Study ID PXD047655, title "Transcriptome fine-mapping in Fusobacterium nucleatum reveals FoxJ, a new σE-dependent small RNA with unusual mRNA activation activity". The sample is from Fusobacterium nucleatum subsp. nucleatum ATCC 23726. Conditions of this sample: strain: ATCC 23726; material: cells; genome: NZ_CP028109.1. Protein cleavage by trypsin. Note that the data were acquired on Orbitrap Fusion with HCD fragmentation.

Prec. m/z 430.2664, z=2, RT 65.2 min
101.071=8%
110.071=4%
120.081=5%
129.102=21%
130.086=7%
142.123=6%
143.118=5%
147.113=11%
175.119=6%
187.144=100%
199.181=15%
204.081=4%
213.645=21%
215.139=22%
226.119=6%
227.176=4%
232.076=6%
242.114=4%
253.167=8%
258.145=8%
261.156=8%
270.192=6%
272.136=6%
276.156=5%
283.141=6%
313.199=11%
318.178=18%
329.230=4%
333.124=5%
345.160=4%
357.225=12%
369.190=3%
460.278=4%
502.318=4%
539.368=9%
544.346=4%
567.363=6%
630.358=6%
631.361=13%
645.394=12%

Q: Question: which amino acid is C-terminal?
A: Lysine, K.

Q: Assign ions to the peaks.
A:
  147.113 y1+
  261.156 y2+
  318.178 y3+
  544.346 y5+
  645.394 y6+
  215.139 b2+
  129.102 y1-H2O+
  130.086 y1-NH3+
  187.144 a2+
  199.181 int LL-CO
  227.176 int LL

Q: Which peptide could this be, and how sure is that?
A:
#1 TITLLGNK, secure

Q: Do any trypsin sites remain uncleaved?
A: No missed cleavages.

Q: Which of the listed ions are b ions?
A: b2.